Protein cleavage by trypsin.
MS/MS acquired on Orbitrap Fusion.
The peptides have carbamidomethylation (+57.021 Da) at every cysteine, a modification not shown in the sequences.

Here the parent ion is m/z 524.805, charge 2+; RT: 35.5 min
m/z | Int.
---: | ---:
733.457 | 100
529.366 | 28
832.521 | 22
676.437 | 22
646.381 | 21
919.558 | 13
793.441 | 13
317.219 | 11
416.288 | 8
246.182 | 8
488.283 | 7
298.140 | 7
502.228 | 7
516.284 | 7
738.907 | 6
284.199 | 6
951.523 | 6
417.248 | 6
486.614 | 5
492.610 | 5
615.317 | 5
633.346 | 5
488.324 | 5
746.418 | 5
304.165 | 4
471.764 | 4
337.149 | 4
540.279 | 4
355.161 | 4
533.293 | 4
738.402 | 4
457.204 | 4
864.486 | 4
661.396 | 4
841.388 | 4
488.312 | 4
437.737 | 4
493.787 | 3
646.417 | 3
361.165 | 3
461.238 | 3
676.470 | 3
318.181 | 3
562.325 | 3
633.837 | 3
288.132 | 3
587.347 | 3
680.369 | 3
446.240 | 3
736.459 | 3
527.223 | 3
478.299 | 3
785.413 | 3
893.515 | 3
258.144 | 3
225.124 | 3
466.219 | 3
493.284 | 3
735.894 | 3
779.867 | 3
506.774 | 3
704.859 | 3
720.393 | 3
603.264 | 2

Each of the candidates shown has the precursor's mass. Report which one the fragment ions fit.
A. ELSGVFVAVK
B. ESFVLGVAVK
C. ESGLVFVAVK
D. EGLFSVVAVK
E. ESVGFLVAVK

Selected: E, ESVGFLVAVK. Matched fragment ions of the b and y series: 4 for A, 5 for B, 5 for C, 4 for D and 8 for E.

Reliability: very strong, 99%
Peak annotations: 246.18 y2, 317.22 y3, 416.29 y4, 529.37 y5, 676.44 y6, 733.46 y7, 832.52 y8, 919.56 y9, 298.14 b3-H2O, 355.16 b4-H2O, 502.23 b5-H2O, 615.32 b6-H2O, 785.41 b8-H2O, 516.28 precursor-NH3²⁺, 304.17 internal VGF, 318.18 internal GFL, 417.25 internal VGFL